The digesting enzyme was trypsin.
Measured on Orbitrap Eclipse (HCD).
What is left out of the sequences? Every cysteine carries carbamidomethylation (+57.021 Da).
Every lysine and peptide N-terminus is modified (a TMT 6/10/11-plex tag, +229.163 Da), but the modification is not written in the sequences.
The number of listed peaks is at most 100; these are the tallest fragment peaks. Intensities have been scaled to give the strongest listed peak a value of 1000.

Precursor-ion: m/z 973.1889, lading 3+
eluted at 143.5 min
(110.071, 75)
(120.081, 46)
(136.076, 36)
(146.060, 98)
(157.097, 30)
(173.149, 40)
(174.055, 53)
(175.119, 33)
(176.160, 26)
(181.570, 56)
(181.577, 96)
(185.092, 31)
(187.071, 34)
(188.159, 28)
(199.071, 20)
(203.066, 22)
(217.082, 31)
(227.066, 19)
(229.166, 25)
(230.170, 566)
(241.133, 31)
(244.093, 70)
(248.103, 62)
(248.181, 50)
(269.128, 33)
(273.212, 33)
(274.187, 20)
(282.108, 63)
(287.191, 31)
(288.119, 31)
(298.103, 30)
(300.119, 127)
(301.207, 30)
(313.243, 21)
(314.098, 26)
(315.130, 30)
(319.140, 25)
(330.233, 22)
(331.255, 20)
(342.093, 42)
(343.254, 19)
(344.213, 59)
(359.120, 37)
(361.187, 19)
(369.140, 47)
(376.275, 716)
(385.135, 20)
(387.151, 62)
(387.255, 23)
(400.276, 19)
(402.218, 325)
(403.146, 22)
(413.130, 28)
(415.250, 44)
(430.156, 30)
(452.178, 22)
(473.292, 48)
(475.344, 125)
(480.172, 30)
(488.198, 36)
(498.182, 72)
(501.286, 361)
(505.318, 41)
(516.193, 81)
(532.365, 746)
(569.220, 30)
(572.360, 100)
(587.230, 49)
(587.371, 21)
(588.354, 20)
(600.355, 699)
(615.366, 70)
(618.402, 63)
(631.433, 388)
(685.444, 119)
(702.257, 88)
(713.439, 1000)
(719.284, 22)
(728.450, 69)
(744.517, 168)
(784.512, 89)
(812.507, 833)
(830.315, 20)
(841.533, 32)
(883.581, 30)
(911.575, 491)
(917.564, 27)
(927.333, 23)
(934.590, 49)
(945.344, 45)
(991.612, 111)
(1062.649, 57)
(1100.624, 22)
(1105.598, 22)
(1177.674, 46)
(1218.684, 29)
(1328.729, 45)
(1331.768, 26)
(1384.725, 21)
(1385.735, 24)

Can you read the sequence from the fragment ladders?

With a charge of 3+, the precursor at m/z 973.1889 amounts to 2916.545 Da as a neutral molecule.

We read the y series from the C-terminus, starting from water plus a proton (19.018):
y1 376.275: +357.257 = K(+229.16)
y2 475.344: +99.069 = V
y3 532.365: +57.021 = G
y4 631.433: +99.068 = V
y5 744.517: +113.084 = L/I
y6 934.590: +190.073 = W(+3.99)
y7 991.612: +57.022 = G
y8 1062.649: +71.037 = A
y9 1177.674: +115.025 = D
Gap between the last y ion and the whole peptide (MH+): 1739.88 = a gap that this step does not resolve

From a start of one proton (1.007), the b ions read from the N-terminal end:
b1 287.191: +286.184 = G with the terminal +229.16
b2 402.218: +115.027 = D
b3 501.286: +99.068 = V
b4 600.355: +99.069 = V
b5 713.439: +113.084 = L/I
b6 812.507: +99.068 = V
b7 911.575: +99.068 = V

Between the cleavages of b 911.575 and y 1177.674, by the precursor mass: 829.31 = a gap that this step does not resolve

Putting the steps together: GDVVLVV[gap 829.31]DAGW[Trp->Kynurenin]LVGVK. This is not a full sequence. Read L as L or I.

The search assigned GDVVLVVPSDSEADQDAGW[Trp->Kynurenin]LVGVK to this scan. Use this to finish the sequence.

The gap of 829.31 is PSDSEADQ, calculated 829.309.
Peptide mass: 2916.549 Da (calculated).

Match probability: 90%
Fragment annotation: {"157.097": "int VG", "185.092": "int PS", "187.071": "int AD", "199.071": "int SE-H2O", "203.066": "int SD", "217.082": "int SE", "230.170": "intact tag", "244.093": "int DQ", "248.103": "int GW[Trp->Kynurenin]", "282.108": "int PSD-H2O", "287.191": "b1", "288.119": "int SEA", "300.119": "int PSD", "315.130": "int ADQ", "319.140": "int AGW[Trp->Kynurenin]", "359.120": "int DQD", "361.187": "int GW[Trp->Kynurenin]L", "376.275": "y1", "387.151": "int PSDS", "402.218": "b2", "403.146": "int DSEA", "430.156": "int ADQD", "473.292": "a3", "475.344": "y2", "501.286": "b3", "516.193": "int PSDSE", "532.365": "y3", "572.360": "a4", "587.230": "int PSDSEA", "600.355": "b4", "631.433": "y4", "685.444": "a5", "713.439": "b5", "744.517": "y5", "784.512": "a6", "812.507": "b6", "883.581": "a7", "911.575": "b7", "917.564": "y6-NH3", "934.590": "y6", "991.612": "y7", "1062.649": "y8", "1177.674": "y9"}